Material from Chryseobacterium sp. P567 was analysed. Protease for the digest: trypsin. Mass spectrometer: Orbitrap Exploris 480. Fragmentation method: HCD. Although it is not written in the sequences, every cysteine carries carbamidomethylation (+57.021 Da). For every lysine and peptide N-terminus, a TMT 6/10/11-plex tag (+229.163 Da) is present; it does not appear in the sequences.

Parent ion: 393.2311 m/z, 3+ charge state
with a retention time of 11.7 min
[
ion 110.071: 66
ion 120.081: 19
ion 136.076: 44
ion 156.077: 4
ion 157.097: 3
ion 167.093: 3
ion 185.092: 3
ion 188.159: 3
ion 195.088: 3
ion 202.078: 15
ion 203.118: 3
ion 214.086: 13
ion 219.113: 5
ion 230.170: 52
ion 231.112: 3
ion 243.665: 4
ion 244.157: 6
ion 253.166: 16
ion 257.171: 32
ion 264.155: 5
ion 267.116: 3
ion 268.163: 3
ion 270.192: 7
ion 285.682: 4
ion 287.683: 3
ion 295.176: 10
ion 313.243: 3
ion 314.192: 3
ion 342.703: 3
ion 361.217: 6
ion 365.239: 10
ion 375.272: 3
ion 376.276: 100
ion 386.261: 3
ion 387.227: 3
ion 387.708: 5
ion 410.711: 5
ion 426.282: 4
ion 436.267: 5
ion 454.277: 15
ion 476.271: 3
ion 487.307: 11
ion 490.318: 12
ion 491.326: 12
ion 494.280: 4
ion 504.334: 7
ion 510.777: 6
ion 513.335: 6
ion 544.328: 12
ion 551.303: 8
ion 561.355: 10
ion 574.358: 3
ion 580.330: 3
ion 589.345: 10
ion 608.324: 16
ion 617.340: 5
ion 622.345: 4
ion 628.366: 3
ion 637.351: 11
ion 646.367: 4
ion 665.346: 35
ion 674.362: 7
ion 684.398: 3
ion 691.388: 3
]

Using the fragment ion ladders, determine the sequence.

Charge 3+ and m/z 393.2311 put the neutral mass of the precursor at 1176.671 Da.

Stepping through the y ions from the C-terminus, beginning from water plus a proton (19.018):
y1 376.276: +357.258 = K(+229.16)
y2 513.335: +137.059 = H
y? 684.398: +171.063 = possibly G + N (order not shown)
From the end of the y ladder to the whole peptide (MH+): 493.28 = possibly T + Y, after taking off the terminal +229.16 (order not shown)

b series, N-terminal residue first, counted from a proton (1.007):
b2 494.280: +493.273 = possibly T + Y, after taking off the terminal +229.16 (order not shown)
b3 551.303: +57.023 = G
b4 608.324: +57.021 = G
b5 665.346: +57.022 = G
Whole peptide (MH+, less water) minus the last b ion: 494.32 = possibly H + K(+229.16) (order not shown)

Result: [gap 493.273]GGGHK, incomplete where a mass is shown.

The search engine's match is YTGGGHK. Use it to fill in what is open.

[TMT6plex]-YT accounts for the 493.273 gap (calc. 493.274).
Total: 1176.666 Da calculated, 1176.671 Da from the precursor.

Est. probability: 0.90
Fragment ions:
ion	m/z
y1	376.276
y2	513.335
y2^2	257.171
y3^2	285.682
y4^2	314.192
y5	684.398
y5^2	342.703
b2	494.280
b3	551.303
b4	608.324
b5	665.346
b2-H2O	476.271
a1	365.239
a4	580.330
a5	637.351
precursor-H2O^3	387.227
int. GH-CO	167.093
int. GH	195.088
immonium H	110.071
immonium Y	136.076
intact tag	230.170